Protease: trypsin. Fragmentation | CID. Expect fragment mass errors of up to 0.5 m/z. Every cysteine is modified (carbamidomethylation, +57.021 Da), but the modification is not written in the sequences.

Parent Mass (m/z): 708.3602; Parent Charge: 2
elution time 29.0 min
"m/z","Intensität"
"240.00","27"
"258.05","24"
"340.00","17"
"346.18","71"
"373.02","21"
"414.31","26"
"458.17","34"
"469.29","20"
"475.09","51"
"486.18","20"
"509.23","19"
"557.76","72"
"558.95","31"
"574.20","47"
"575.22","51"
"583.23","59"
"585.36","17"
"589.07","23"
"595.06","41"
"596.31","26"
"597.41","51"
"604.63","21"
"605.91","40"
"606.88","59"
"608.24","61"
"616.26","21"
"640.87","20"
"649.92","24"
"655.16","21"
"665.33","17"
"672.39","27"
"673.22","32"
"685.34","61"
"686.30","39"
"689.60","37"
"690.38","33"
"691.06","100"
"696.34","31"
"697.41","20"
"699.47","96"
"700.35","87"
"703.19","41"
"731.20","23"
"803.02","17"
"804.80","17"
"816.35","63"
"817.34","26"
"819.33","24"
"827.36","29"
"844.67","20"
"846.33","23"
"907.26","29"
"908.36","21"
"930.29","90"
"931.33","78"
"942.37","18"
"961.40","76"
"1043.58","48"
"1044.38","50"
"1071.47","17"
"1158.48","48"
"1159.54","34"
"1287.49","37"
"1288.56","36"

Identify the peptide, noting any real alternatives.
KEDINIEVEGNR (prob. 0.99)

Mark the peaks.
240.00 b2-H2O, 258.05 b2, 346.18 y3, 373.02 b3, 469.29 b4-NH3, 475.09 y4, 486.18 b4, 574.20 y5, 583.23 b5-NH3, 699.47 prec-H2O^2+, 703.19 y6, 816.35 y7, 817.34 y7 iso1, 930.29 y8, 1043.58 y9, 1158.48 y10, 1159.54 y10 iso1, 1287.49 y11, 1288.56 y11 iso1

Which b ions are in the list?
b2, b3 and b4.

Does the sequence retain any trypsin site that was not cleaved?
Missed after K1; count 1.

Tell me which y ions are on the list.
y3, y4, y5, y6, y7, y8, y9, y10 and y11.

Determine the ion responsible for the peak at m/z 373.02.
m/z 373.02, ion b3, the first 3 residues (KED), charge 1+.